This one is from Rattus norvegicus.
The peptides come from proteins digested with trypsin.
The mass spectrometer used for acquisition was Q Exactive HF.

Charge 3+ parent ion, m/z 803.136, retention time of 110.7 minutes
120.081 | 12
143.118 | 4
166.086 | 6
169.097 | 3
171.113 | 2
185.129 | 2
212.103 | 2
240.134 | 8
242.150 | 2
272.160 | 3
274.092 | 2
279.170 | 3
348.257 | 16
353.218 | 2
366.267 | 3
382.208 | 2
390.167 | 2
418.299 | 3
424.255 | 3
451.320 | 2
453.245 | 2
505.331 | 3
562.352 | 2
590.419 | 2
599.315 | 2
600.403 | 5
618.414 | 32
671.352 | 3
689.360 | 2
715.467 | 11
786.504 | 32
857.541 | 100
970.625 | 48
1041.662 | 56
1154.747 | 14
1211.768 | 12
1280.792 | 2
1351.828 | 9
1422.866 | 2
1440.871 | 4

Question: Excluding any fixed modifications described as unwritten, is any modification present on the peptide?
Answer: Yes, the peptide is modified: a TMTpro tag on the N-terminus.

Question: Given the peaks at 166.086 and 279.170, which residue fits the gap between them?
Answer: Taking the difference yields 113.084, in agreement with leucine or isoleucine (L/I), residue mass 113.084.

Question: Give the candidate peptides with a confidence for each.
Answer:
  [TMTpro]-LSIPAALALGSAALGAAFATGLF - 99%

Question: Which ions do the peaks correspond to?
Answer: F immonium at 120.081, int LG-CO at 143.118, y1 at 166.086, int PA at 169.097, int LG at 171.113, int AL at 185.129, int PAA at 240.134, int ALG at 242.150, int TGL at 272.160, y2 at 279.170, int IPAA at 353.218, b1 at 418.299, int PAALA at 424.255, b2 at 505.331, a3 at 590.419, b3-H2O at 600.403, b3 at 618.414, b4 at 715.467, b5 at 786.504, b6 at 857.541, b7 at 970.625, b8 at 1041.662, b9 at 1154.747, b10 at 1211.768, b11-H2O at 1280.792, b12-H2O at 1351.828, b13-H2O at 1422.866, b13 at 1440.871

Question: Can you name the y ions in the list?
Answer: y1 and y2.